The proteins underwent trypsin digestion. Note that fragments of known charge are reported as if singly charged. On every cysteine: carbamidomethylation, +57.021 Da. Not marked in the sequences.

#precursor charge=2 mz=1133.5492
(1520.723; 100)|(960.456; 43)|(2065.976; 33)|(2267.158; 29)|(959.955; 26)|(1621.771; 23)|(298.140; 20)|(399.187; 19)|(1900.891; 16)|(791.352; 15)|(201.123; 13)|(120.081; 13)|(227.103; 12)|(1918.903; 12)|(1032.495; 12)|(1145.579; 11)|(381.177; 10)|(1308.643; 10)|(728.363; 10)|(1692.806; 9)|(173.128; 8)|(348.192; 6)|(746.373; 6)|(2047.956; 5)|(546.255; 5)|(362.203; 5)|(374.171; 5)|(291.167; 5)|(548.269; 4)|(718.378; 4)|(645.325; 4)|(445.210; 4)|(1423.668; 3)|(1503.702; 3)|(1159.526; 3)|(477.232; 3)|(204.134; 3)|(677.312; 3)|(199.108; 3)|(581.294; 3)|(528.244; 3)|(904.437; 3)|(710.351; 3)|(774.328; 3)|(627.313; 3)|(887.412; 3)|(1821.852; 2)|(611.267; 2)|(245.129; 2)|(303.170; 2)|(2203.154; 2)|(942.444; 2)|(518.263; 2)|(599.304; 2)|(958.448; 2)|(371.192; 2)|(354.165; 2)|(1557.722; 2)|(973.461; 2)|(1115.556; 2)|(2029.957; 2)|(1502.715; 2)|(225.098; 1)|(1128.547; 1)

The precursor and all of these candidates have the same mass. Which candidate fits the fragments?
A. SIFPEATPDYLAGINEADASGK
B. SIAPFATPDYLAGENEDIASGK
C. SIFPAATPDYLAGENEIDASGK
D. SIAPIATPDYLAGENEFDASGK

Pick A, SIFPEATPDYLAGINEADASGK.

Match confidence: secure, 99%
Annotated peaks: y2+ = 204.134; y3+ = 291.167; y4+ = 362.203; y5+ = 477.232; y6+ = 548.269; y7+ = 677.312; y8+ = 791.352; y9+ = 904.437; y11+ = 1032.495; y12+ = 1145.579; y13+ = 1308.643; y14+ = 1423.668; y15+ = 1520.723; y16+ = 1621.771; y17+ = 1692.806; y18+ = 1821.852; y19+ = 1918.903; y19++ = 959.955; y20+ = 2065.976; b2+ = 201.123; b3+ = 348.192; b6+ = 645.325; b7+ = 746.373; b9+ = 958.448; y8-NH3+ = 774.328; y9-NH3+ = 887.412; y12-NH3+ = 1128.547; y15-H2O+ = 1502.715; y15-NH3+ = 1503.702; y19-H2O+ = 1900.891; y20-H2O+ = 2047.956; b6-H2O+ = 627.313; b7-H2O+ = 728.363; a2+ = 173.128; a7+ = 718.378; internal TP = 199.108; internal PE = 227.103; internal FP = 245.129; internal PEA = 298.140; internal FPE = 374.171; internal PEAT = 399.187; internal FPEA = 445.210; internal PEATPD = 611.267; imm(F) = 120.081; y19++ isotope = 960.456